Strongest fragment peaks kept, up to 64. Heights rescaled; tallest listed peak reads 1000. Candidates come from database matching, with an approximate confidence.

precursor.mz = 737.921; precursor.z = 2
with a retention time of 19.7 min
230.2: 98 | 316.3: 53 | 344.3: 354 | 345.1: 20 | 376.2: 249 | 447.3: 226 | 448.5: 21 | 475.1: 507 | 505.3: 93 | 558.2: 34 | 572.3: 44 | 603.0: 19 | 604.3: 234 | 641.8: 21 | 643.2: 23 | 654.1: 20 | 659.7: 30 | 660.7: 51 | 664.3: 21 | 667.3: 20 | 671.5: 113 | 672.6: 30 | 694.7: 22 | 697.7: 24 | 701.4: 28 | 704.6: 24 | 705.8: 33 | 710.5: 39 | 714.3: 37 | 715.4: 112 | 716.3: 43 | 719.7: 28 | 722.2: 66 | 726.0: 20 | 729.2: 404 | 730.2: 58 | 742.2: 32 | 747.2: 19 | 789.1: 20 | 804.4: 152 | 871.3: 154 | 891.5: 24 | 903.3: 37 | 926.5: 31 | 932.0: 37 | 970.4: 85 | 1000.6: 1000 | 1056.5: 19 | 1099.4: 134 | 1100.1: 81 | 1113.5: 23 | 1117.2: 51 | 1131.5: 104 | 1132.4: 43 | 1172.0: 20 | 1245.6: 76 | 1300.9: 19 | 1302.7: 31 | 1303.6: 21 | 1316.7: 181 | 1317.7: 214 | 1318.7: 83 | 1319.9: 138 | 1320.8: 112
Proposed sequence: [+229.1629]-NMPVAEVEK[+229.1629]
P(correct): 0.99
Modified residues: a TMT 6/10/11-plex tag on the N-terminus and a TMT 6/10/11-plex tag on K9; Chemical formula: C59[13C]8H113N13[15N]2O19S; Share of listed intensity explained: 69%; Cleavages seen: 8 of 8; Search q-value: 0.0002
Ion assignments:
316.3: a1
344.3: b1
376.2: y1
447.3: a2
475.1: b2
505.3: y2
572.3: b3
604.3: y3
643.2: a4
671.5: b4
672.6: b4 isotope
714.3: a5
715.4: y4-H2O
729.2: precursor-H2O^2
742.2: b5
804.4: y5
871.3: b6
903.3: y6
970.4: b7
1000.6: y7
1099.4: b8
1113.5: y8-H2O
1131.5: y8
1132.4: y8 isotope

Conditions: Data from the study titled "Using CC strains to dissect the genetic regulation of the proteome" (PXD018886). Organism(s): Mus musculus. Sample conditions: material: liver; strain: Collaborative Cross inbred strains (mixed); mixed: 10 Collaborative Cross mice of both sexes plus pooled reference channel. Digestion enzyme: trypsin. Spectra were acquired by CID fragmentation; the instrument was Orbitrap Fusion Lumos. Fragment masses are of low resolution, good to about 0.5 m/z.